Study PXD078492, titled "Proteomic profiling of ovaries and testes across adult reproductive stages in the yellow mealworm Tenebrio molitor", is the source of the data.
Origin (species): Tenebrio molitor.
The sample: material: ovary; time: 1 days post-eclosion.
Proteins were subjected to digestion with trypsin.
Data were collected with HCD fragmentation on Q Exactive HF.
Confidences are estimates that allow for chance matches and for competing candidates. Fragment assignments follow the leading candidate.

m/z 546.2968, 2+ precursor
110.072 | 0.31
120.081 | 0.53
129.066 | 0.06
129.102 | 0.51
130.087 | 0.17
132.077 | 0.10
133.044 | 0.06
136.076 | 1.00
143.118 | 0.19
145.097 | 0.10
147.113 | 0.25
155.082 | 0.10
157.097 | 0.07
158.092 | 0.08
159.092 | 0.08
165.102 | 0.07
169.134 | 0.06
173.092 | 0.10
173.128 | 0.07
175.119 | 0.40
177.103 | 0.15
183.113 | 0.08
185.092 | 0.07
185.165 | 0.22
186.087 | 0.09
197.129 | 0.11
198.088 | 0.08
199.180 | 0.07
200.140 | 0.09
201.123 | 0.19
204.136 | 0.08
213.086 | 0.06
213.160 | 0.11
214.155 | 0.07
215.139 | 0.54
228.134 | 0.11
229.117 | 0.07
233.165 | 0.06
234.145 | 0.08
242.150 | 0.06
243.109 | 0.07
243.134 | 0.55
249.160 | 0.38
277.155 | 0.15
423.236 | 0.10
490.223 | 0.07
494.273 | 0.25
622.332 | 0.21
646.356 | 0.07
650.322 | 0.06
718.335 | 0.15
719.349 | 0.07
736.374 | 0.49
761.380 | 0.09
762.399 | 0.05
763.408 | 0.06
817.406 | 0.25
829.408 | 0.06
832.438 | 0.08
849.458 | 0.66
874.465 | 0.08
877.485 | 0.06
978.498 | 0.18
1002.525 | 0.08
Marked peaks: 175.119 (y1), 423.236 (y3), 494.273 (y4), 622.332 (y5), 736.374 (y6), 849.458 (y7), 978.498 (y8), 243.134 (b2), 158.092 (y1-NH3), 719.349 (y6-NH3), 832.438 (y7-NH3), 215.139 (a2), 120.081 (immonium F)
Matches:
1. LELNQATFR (confidence 99%)
Mods: none
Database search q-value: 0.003
Source protein: Transaldolase (GEV33_006902, A0A8J6LBL0)
Residues: 287-295
Measured neutral mass: 1090.579 Da
Residues the ladder does not order: T7-F8